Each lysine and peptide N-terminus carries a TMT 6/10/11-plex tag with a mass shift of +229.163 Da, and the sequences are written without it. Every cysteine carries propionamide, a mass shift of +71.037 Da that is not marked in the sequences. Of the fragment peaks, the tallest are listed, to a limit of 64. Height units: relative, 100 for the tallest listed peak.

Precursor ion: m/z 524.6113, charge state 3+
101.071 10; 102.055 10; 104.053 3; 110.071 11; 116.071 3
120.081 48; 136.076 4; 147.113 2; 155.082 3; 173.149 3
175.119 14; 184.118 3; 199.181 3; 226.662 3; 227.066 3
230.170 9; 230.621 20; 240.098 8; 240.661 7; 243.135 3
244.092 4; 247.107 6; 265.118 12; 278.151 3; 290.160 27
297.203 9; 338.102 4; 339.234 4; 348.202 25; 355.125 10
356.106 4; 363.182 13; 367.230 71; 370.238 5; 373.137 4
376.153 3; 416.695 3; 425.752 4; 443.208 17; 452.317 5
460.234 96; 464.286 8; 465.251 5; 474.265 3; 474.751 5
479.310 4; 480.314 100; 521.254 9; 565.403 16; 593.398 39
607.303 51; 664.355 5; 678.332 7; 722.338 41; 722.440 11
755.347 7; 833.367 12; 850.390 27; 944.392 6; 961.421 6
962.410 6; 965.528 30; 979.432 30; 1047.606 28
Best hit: HLIEQDFPGMR
Reliability: 0.99
Modified residues: only the fixed ones
Matched intensity: 75%
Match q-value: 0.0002
Observed mass: 1570.812 Da
Interpreted peaks: 480.314 [b(2)], 460.234 [y(4)], 367.230 [b(1)], 607.303 [y(5)], 120.081 [imm(F)], 593.398 [b(3)], 965.528 [b(6)], 979.432 [y(8)], 850.390 [y(7)], 230.621 [y(4)(2+)], 443.208 [y(4)-NH3], 565.403 [a(3)], 175.119 [y(1)], 363.182 [y(3)], 833.367 [y(7)-NH3], 722.440 [b(4)], 110.071 [imm(H)], 101.071 [imm(Q)], 102.055 [imm(E)], 355.125 [internal EQD-H2O], 230.170 [intact tag], 297.203 [b(3)(2+)], 240.661 [b(2)(2+)], 962.410 [y(8)-NH3], 961.421 [y(8)-H2O], 452.317 [a(2)], 474.751 [b(6)-NH3(2+)], 244.092 [internal QD], 425.752 [b(5)(2+)], 373.137 [internal EQD], 339.234 [a(1)], 416.695 [y(7)-H2O(2+)], 243.135 [internal IE], 184.118 [b(1)(2+)], 474.265 [b(6)-H2O(2+)], 155.082 [internal PG], 104.053 [imm(M)]

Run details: The specimen is from Mus musculus. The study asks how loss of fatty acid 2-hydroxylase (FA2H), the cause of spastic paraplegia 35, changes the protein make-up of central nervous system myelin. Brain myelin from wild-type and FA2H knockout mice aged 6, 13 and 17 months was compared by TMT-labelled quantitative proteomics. Myelin purified from brain by sucrose gradient; acetone precipitation, DTT reduction, acrylamide alkylation, trypsin digestion, TMTsixplex labelling, OFFGEL fractionation (12 fractions), StageTip desalting; Easy-nLC C18 60 min gradient, Orbitrap Velos HCD top10. Sample conditions: material: brain myelin; mixed conditions: wild type and FA2H knockout at 6, 13 and 17 months. The proteins underwent trypsin digestion. What were the spectra measured on? LTQ Orbitrap Velos. Note that fragments of known charge are reported as if singly charged.